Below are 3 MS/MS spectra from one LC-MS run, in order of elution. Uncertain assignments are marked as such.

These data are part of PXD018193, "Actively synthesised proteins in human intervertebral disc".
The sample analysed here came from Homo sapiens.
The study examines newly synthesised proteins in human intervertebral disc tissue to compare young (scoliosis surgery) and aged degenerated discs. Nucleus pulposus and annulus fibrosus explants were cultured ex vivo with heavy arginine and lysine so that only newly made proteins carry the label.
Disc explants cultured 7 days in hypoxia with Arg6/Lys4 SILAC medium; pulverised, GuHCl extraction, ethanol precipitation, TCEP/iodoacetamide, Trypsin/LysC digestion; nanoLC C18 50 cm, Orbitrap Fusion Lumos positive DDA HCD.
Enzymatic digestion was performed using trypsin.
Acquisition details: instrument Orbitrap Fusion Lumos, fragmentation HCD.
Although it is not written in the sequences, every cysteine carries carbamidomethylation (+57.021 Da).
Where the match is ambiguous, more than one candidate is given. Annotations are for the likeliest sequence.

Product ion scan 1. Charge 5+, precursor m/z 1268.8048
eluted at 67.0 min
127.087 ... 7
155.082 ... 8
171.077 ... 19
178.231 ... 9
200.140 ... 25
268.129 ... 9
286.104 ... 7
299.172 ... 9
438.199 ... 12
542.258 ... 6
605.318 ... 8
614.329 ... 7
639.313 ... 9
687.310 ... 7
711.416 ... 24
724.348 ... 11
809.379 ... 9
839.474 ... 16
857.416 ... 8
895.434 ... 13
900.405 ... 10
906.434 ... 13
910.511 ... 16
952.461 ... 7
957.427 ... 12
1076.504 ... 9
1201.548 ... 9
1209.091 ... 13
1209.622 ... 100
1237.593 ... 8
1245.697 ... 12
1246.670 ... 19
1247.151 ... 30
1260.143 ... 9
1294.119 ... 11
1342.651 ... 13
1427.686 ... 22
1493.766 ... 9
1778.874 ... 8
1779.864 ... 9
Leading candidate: none found

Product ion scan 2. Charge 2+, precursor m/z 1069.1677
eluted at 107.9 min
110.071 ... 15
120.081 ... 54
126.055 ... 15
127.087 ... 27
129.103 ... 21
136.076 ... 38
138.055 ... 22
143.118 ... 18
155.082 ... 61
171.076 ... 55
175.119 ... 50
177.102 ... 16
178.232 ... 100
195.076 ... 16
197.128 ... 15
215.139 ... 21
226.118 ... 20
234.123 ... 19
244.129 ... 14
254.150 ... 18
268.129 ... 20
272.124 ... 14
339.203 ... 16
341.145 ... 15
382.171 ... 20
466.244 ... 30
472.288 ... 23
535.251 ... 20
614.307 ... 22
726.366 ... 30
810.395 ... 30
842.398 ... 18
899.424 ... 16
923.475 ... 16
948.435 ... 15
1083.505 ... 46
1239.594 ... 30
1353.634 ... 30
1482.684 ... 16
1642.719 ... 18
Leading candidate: unassigned

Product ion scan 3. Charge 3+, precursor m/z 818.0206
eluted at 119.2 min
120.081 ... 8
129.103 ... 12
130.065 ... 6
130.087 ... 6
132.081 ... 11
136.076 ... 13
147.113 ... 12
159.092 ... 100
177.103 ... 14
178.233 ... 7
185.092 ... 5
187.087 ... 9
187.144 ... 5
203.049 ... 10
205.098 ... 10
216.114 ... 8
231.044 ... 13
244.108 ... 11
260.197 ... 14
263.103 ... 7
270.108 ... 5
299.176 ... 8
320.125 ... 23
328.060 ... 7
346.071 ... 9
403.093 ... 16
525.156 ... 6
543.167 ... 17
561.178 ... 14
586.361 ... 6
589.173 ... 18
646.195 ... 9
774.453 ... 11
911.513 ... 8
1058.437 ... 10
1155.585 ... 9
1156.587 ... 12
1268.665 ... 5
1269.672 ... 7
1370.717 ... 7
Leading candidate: none found